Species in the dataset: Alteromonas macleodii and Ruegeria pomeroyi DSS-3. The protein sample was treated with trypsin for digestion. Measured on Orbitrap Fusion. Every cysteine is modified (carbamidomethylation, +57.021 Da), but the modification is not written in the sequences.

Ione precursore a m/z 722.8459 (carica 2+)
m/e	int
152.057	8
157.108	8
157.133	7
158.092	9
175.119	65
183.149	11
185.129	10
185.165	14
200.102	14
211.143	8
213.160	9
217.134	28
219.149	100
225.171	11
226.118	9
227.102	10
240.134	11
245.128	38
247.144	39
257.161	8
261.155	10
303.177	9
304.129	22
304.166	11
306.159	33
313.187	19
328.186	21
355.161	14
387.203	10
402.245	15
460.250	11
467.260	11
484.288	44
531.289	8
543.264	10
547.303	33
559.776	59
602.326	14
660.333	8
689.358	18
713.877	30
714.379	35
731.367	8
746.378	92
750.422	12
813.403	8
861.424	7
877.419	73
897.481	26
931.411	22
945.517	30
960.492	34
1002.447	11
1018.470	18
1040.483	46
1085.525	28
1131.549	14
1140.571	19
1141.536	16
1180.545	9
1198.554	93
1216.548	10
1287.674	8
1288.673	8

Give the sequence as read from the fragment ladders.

Precursor m/z 722.8459, charge 2+, neutral mass 1443.677 Da.

With water plus a proton (19.018) as the starting point, the y ladder from the C-terminus reads:
y1 175.119: +156.101 = R
y2 303.177: +128.058 = Q
y3 402.245: +99.068 = V
y4 531.289: +129.044 = E
y5 602.326: +71.037 = A
y6 689.358: +87.032 = S
y7 746.378: +57.020 = G
y8 877.419: +131.041 = M
y9 1040.483: +163.064 = Y
y10 1141.536: +101.053 = T
y11 1198.554: +57.018 = G
From the last y ion to the whole peptide (MH+): 246.13 = possibly F + V

b-ion ladder, read starting at the N-terminus, from a single proton (1.007):
b2 247.144: +246.137 = possibly F + V
b3 304.166: +57.022 = G

Sequence with mass gaps: <gap 246.137>GTYMGSAEVQR.

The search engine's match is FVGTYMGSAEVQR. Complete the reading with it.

- FV: calculated 246.137, observed 246.137
Total: 1443.682 Da calculated, 1443.677 Da from the precursor.

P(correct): 0.99
Fragment ions: 219.149 is a2 | 1198.554 is y11 | 746.378 is y7 | 877.419 is y8 | 175.119 is y1 | 1040.483 is y9 | 247.144 is b2 | 689.358 is y6 | 1141.536 is y10 | 402.245 is y3 | 602.326 is y5 | 304.166 is b3 | 387.203 is b4-H2O | 303.177 is y2 | 158.092 is y1-NH3 | 1180.545 is y11-H2O | 531.289 is y4 | 157.108 is y1-H2O
Probably co-isolated: FPLPEQAAEAQNK, charge 2, m/z 721.87; its peaks: 245.128 is b2 | 261.155 is y2 | 460.250 is y4 | 660.333 is y6 | 731.367 is y7 | 1085.525 is y10